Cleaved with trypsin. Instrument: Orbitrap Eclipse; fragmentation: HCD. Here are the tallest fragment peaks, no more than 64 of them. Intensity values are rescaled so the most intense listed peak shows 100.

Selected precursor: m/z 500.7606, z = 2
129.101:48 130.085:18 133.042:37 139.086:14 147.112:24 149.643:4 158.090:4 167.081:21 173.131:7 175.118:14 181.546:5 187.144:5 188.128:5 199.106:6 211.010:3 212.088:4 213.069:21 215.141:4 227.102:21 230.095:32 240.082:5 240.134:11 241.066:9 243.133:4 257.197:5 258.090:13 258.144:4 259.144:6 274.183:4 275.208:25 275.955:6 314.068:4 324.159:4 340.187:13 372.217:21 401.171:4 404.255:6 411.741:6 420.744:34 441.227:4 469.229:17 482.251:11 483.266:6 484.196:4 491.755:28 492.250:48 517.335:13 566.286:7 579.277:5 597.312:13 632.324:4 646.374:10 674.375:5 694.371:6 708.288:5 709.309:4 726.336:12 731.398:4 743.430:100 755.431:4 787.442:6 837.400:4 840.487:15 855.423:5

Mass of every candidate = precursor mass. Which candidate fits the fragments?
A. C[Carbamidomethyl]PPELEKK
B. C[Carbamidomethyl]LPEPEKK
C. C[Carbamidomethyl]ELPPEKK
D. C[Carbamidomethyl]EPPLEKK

A, that is, C[Carbamidomethyl]PPELEKK. Matches among the b and y ions: 10 for A, 5 for B, 5 for C and 6 for D.

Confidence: 0.99
Peak labels:
* 147.11 = y1
* 275.21 = y2
* 404.26 = y3
* 517.34 = y4
* 646.37 = y5
* 743.43 = y6
* 372.22 = y6²⁺
* 840.49 = y7
* 420.74 = y7²⁺
* 258.09 = b2
* 129.10 = y1-H2O
* 130.09 = y1-NH3
* 257.20 = y2-H2O
* 411.74 = y7-H2O²⁺
* 240.08 = b2-H2O
* 133.04 = a1
* 230.10 = a2
* 491.76 = precursor-H2O²⁺
* 492.25 = precursor-NH3²⁺
* 199.11 = int PE-CO
* 215.14 = int EL-CO
* 227.10 = int PE
* 240.13 = int EK-H2O
* 243.13 = int EL
* 258.14 = int EK
* 340.19 = int PEL
* 469.23 = int PELE
* 566.29 = int PPELE
* 694.37 = int PPELEK